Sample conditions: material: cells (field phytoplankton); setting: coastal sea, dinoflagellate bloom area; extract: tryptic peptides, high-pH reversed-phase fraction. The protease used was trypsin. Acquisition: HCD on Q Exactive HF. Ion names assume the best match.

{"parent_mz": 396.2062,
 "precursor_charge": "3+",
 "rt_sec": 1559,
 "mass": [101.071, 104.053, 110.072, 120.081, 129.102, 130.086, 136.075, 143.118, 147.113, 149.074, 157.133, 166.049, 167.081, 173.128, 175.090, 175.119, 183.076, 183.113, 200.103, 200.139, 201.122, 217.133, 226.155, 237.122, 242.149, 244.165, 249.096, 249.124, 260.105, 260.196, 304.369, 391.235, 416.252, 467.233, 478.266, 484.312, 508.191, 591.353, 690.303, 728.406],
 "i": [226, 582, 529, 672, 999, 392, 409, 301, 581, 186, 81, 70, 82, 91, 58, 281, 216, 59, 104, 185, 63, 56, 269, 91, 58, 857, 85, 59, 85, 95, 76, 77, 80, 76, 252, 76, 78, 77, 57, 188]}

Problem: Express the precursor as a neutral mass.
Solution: Applying (m/z − 1.00728) × 3 yields 1185.597 Da.

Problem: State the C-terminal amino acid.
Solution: Lysine, i.e. K.

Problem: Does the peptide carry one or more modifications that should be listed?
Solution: None.

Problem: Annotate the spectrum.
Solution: 147.113 (y1 +K); 244.165 (y2 +P); 391.235 (y3 +F); 478.266 (y4 +S); 591.353 (y5 +I); 728.406 (y6 +H); 200.103 (b2 +AQ); 129.102 (y1-H2O); 130.086 (y1-NH3); 226.155 (y2-H2O); 183.076 (b2-NH3); 173.128 (int IS-CO); 183.113 (int IS-H2O); 201.122 (int IS); 260.105 (int QM); 101.071 (imm Q); 104.053 (imm M); 110.072 (imm H); 120.081 (imm F)

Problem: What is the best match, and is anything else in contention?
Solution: AQMQHISFPK
Est. probability: 0.99

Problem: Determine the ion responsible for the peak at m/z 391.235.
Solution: For m/z 391.235, the assignment is y3: the last 3 residues (FPK), charge 1+.

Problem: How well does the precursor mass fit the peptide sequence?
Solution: Compared with the calculated m/z (396.2061), the error amounts to +0.3 ppm.

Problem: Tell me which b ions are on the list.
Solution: b2.

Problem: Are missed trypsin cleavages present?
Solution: No site was missed.